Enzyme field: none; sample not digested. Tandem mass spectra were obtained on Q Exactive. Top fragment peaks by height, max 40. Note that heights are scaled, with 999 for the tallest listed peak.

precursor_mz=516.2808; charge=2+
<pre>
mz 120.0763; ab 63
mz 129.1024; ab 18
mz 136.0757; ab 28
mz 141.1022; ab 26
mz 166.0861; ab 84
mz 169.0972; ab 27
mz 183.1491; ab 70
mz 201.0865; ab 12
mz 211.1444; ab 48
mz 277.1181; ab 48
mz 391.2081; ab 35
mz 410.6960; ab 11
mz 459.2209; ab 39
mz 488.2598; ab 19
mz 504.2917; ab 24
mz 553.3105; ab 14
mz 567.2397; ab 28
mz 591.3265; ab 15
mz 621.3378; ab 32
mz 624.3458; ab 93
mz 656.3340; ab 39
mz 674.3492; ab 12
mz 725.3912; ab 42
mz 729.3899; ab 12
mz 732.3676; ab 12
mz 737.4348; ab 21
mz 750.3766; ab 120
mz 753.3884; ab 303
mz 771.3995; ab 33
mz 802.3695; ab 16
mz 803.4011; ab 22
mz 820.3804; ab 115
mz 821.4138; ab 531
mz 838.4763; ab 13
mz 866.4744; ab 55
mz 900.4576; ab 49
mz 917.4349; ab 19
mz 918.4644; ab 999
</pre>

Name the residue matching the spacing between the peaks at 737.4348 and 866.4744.
The gap equals 129.0396 and corresponds to glutamate (E), which has a residue mass of 129.0426.

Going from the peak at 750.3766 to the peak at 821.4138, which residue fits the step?
Gap: 71.0372 | Match: alanine (A) | Residue mass: 71.0371

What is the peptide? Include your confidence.
LPAERVAEF, probability 95%

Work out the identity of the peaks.
918.4644 -> y8 | 821.4138 -> y7 | 750.3766 -> y6 | 624.3458 -> PAERVA internal | 166.0861 -> y1 | 183.1491 -> a2 | 866.4744 -> b8 | 900.4576 -> y8-18 | 211.1444 -> b2 | 277.1181 -> y2-18 | 621.3378 -> y5 | 169.0972 -> PA internal | 141.1022 -> PA-28 internal | 803.4011 -> y7-18 | 737.4348 -> b7 | 553.3105 -> PAERV internal | 838.4763 -> a8 | 732.3676 -> y6-18 | 201.0865 -> AE internal